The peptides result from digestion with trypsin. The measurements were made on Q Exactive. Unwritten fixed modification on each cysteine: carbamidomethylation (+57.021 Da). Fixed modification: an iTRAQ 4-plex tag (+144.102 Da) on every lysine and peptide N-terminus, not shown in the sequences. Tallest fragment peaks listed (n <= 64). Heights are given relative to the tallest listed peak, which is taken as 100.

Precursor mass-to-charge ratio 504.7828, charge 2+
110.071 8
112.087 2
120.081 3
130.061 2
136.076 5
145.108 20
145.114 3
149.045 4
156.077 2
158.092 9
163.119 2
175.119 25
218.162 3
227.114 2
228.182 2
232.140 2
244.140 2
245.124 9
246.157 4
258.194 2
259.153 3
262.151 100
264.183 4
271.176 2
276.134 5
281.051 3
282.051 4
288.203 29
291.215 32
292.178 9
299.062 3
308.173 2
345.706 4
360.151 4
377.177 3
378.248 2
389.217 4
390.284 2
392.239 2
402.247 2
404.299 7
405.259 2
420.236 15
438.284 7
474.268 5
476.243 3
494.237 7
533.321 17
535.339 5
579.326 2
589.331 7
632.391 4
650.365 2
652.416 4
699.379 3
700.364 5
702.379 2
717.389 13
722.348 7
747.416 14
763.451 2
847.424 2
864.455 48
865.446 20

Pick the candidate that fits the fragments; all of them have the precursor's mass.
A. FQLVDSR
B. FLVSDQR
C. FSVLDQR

A

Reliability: very strong, 99%
Fragment ions: 175.119 [y1], 262.151 [y2], 377.177 [y3], 476.243 [y4], 589.331 [y5], 717.389 [y6], 292.178 [b1], 420.236 [b2], 533.321 [b3], 632.391 [b4], 747.416 [b5], 158.092 [y1-NH3], 244.140 [y2-H2O], 245.124 [y2-NH3], 360.151 [y3-NH3], 699.379 [y6-H2O], 700.364 [y6-NH3], 264.183 [a1], 392.239 [a2], 112.087 [imm. R-NH3], 120.081 [imm. F], 145.108 [intact tag]